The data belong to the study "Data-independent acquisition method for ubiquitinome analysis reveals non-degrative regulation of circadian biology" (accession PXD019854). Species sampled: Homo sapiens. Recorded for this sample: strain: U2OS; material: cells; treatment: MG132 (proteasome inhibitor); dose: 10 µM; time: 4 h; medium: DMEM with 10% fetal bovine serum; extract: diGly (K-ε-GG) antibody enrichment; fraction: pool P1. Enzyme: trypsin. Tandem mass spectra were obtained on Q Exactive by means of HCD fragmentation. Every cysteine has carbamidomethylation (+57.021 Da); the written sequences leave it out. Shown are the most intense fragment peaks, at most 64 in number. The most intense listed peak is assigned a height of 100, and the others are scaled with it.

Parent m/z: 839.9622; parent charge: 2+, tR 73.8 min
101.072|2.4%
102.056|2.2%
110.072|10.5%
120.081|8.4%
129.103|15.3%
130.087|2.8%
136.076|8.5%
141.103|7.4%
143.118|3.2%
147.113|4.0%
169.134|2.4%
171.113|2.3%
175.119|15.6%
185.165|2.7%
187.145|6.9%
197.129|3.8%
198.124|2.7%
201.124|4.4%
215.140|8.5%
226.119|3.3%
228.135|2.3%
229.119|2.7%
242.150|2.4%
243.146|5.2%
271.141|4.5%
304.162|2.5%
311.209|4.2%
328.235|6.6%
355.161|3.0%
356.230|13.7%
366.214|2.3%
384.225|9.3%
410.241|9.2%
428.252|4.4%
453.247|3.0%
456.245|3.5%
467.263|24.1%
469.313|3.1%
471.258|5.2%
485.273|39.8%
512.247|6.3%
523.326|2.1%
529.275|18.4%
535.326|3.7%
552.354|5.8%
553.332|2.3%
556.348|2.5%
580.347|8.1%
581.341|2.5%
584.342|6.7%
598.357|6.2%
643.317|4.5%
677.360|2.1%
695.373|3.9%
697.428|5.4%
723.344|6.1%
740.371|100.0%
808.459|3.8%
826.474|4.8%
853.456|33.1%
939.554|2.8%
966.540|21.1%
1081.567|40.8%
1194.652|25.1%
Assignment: ELK(gg)IDIIPNPQER
Posterior probability: 0.99
Competing matches: -
Modified residues: a diglycine remnant of ubiquitin on K3; Backbone bonds with an ion: 9 of 12; Observed mass: 1677.910 Da; Stretches of unproven order: E1-K3, P10-Q11
Peak identities:
m/z 740.37: y6
m/z 1081.57: y9
m/z 485.27: b3
m/z 853.46: y7
m/z 1194.65: y10
m/z 467.26: b3-H2O
m/z 966.54: y8
m/z 529.28: y4
m/z 175.12: y1
m/z 356.23: internal-LK(gg)
m/z 215.14: a2
m/z 580.35: b4-H2O
m/z 584.34: internal-LK(gg)ID
m/z 328.24: internal-LK(gg)-CO
m/z 512.25: y4-NH3
m/z 598.36: b4
m/z 723.34: y6-NH3
m/z 471.26: internal-K(gg)ID
m/z 826.47: b6
m/z 643.32: y5
m/z 201.12: internal-ID-CO
m/z 695.37: b5-H2O
m/z 808.46: b6-H2O
m/z 226.12: internal-PQ
m/z 469.31: internal-LK(gg)I
m/z 355.16: internal-PQE
m/z 939.55: b7
m/z 229.12: internal-ID
m/z 198.12: internal-PQ-CO
m/z 304.16: y2
m/z 101.07: Q immonium
m/z 102.06: a1